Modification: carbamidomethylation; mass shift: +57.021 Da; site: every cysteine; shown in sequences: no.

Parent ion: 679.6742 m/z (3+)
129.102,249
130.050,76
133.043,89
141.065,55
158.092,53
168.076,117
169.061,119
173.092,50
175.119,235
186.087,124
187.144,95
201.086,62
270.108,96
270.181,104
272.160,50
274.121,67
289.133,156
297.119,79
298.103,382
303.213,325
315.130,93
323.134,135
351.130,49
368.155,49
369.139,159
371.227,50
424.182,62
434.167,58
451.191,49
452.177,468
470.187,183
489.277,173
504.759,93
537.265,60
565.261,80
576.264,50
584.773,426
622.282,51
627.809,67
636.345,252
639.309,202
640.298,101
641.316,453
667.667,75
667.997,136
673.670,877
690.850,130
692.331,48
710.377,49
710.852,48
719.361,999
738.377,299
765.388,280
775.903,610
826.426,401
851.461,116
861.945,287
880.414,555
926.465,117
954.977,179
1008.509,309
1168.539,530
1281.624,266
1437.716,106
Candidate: QGEATLGVICKDEFGEKR
How sure: 0.99
Runners-up: -
Mods: only the fixed ones; Elemental formula: C86H141N25O30S; Calculated monoisotopic mass: 2035.9997 Da; Precursor mass error: +0.5 ppm; Explained intensity: 85%; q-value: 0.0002; Observed mass: 2036.001 Da
Peak assignments:
y12^2 719.36
prec-H2O^3 673.67
y13^2 775.90
y7 880.41
y9 1168.54
y10^2 641.32
y9^2 584.77
y14^2 826.43
b3-NH3 298.10
y2 303.21
y8 1008.51
b8-H2O 738.38
y15^2 861.95
y6 765.39
y10 1281.62
y5 636.35
y1 175.12
b7-H2O 639.31
b5-NH3 470.19
y17^2 954.98
y4 489.28
b4-NH3 369.14
int CK 289.13
y11^2 690.85
b2 186.09
b2-NH3 169.06
y16^2 926.47
b2-H2O 168.08
b9-H2O 851.46
y12 1437.72
int LGV 270.18
b7-NH3 640.30
b3 315.13
y8^2 504.76
imm C(cam) 133.04
b3-H2O 297.12
b12-H2O^2 627.81
int IC 274.12
int EA 201.09
a2 158.09
int AT 173.09
y9-NH3^2 576.26
int TLGV 371.23
int TLG 272.16
b4-H2O 368.16
b13-H2O^2 692.33
y12-NH3^2 710.85

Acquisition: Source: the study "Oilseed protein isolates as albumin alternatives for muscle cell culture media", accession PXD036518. Recorded for this sample: organism: Brassica napus; material: rapeseed protein isolate; extract: alkaline extraction, acid precipitation, soluble at pH 7.2, ultrafiltration 3 kDa. Digestion of the proteins employed trypsin. MS/MS on Orbitrap Exploris 480, fragmentation by HCD.